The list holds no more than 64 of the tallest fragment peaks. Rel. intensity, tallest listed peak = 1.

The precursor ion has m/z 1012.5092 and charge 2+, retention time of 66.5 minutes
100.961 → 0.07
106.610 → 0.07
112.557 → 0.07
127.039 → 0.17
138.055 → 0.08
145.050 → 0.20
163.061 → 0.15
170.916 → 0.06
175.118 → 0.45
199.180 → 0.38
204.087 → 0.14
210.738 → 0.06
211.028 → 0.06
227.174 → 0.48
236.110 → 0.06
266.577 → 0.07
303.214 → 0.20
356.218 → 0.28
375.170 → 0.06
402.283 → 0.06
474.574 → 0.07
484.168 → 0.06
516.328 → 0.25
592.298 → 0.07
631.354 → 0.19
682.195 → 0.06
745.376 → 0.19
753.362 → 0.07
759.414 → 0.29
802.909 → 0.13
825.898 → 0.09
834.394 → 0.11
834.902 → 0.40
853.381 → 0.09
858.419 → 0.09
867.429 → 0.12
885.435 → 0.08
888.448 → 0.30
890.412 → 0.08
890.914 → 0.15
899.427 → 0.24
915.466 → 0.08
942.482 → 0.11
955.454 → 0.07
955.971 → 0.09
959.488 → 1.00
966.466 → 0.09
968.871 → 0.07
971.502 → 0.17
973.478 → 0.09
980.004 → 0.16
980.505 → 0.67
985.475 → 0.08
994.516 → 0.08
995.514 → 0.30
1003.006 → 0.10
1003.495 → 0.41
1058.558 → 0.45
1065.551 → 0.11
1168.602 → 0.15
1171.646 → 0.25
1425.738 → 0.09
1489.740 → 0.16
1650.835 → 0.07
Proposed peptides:
- LLEYGNM(diox)LVAEQDNVKR (0.90)
Modified residues: dioxidation on M7 | Molecular formula: C86H142N24O30S | Calculated monoisotopic mass: 2023.0044 Da | Share of listed intensity explained: 57% | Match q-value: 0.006 | Residues the ladder does not order: G5-M7
Peak identities: 175.118 -> y1, 303.214 -> y2, 402.283 -> y3, 516.328 -> y4, 631.354 -> y5, 759.414 -> y6, 888.448 -> y7, 959.488 -> y8, 1058.558 -> y9, 1171.646 -> y10, 753.362 -> y13^2, 834.902 -> y14^2, 899.427 -> y15^2, 955.971 -> y16^2, 227.174 -> b2, 356.218 -> b3, 853.381 -> b7, 966.466 -> b8, 942.482 -> y8-17, 825.898 -> y14-18^2, 890.412 -> y15-18^2, 890.914 -> y15-17^2, 199.180 -> a2, 1003.495 -> precursor-18^2

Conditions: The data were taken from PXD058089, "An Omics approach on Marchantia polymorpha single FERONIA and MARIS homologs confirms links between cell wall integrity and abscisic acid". Sampled organism(s): Marchantia polymorpha. Peptides were generated by digestion with trypsin. Fragmentation: HCD; instrument: Q Exactive Plus.